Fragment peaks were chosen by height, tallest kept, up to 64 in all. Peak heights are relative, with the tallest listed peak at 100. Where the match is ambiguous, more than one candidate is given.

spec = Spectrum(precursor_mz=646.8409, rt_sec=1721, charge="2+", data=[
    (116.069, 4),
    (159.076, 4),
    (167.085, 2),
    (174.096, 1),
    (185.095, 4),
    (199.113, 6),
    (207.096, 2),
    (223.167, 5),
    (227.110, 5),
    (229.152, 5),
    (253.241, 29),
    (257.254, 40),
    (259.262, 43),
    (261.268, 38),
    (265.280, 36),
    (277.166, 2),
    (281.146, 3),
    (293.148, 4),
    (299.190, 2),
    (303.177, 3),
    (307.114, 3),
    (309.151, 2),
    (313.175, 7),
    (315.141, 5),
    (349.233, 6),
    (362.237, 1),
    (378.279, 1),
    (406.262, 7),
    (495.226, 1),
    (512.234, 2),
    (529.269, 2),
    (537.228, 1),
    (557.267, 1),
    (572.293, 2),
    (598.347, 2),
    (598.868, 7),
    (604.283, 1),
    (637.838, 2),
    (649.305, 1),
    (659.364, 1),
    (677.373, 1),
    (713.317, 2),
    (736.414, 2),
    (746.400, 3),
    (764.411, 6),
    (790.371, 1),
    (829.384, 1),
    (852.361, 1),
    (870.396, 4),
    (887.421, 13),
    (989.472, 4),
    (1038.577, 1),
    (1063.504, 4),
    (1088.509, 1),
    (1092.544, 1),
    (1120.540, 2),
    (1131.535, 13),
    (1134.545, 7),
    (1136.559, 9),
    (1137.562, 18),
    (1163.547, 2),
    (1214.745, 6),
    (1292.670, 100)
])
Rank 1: (tmtpro)-TPSSSPEQR
ID confidence: 90%
Calculated monoisotopic mass: 1291.6693 Da; Precursor mass error: -1.6 ppm; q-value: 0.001; Source protein: Protein phosphatase 6, regulatory subunit 3 (Ppp6r3, G3I5B3); Location: 849-857; Species: Cricetulus griseus; Measured neutral mass: 1291.667 Da
Marked peaks:
y2 303.177
b1 406.262
y4 529.269
parent-H2O++ 637.838
b4-H2O 659.364
b4 677.373
a5 736.414
b5-H2O 746.400
b5 764.411
y7 790.371
y8-NH3 870.396
y8 887.421
parent 1292.670

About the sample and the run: The sample is from Cricetulus griseus. Conditions of this sample: run type: fraction series; strain: CHO-K1 GS; material: cells; extract: tryptic peptides, high pH reversed-phase fraction; fraction: fraction 1. Enzyme used for proteolysis: trypsin. Source instrument: timsTOF Pro.